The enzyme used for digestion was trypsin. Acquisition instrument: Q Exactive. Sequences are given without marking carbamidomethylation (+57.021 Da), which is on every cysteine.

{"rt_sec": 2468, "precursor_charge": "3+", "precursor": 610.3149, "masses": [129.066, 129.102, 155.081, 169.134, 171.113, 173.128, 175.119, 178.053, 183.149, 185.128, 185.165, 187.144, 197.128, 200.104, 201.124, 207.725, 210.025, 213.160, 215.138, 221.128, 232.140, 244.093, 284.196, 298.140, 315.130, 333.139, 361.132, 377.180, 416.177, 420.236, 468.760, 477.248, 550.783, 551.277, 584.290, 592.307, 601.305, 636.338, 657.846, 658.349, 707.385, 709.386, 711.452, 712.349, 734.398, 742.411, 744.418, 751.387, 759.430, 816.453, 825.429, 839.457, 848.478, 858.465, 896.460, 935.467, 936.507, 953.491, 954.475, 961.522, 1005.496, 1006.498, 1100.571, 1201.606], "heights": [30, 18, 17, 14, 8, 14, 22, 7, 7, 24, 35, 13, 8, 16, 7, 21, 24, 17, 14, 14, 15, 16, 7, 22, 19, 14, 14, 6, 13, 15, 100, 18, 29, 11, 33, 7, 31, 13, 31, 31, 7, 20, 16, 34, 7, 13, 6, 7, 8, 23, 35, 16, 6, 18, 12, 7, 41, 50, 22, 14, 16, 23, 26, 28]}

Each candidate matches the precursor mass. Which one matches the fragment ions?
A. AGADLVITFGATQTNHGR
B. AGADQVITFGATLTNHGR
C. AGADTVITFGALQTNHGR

Option C. Matched b and y ions by option: 7 for A, 6 for B and 18 for C.

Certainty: 99%
Labelled peaks:
  129.066 b(2)
  175.119 y(1)
  200.104 b(3)
  232.140 y(2)
  244.093 int. GAD
  315.130 b(4)
  377.180 int. TFGA
  416.177 b(5)
  477.248 y(9)++
  550.783 y(10)++
  584.290 y(5)
  592.307 y(11)-H2O++
  601.305 y(11)++
  657.846 y(12)++
  658.349 y(12)++ M+1
  707.385 y(13)++
  712.349 y(6)
  825.429 y(7)
  896.460 y(8)
  953.491 y(9)
  1100.571 y(10)
  1201.606 y(11)